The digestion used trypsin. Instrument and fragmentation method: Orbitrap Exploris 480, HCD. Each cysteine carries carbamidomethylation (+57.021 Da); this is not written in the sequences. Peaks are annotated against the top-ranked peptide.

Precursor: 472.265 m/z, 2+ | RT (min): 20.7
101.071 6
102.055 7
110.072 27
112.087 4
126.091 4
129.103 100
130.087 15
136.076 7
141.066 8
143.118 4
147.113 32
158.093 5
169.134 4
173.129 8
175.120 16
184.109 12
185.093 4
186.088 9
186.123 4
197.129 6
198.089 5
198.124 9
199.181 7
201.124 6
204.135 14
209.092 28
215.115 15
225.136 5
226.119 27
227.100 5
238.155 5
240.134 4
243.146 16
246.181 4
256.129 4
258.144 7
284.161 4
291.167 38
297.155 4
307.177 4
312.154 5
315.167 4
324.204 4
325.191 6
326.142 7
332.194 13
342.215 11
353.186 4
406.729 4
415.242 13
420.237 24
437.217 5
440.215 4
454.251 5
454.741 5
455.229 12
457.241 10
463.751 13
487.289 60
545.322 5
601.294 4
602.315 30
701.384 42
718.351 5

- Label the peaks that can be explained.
  129.103 -> y1-H2O, 130.087 -> y1-NH3, 147.113 -> y1, 169.134 -> int(PV-CO), 186.123 -> y2-H2O, 197.129 -> int(PV), 204.135 -> y2, 225.136 -> b2-H2O, 226.119 -> b2-NH3, 243.146 -> b2, 284.161 -> int(PVS), 291.167 -> y3, 312.154 -> int(VDP), 324.204 -> b3-H2O, 325.191 -> b3-NH3, 342.215 -> b3, 406.729 -> y8-NH3²⁺, 415.242 -> y8²⁺, 440.215 -> b4-NH3, 457.241 -> b4, 463.751 -> prec-NH3²⁺, 487.289 -> y5, 602.315 -> y6, 701.384 -> y7

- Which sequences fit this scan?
  NKVDPVSGK [0.99]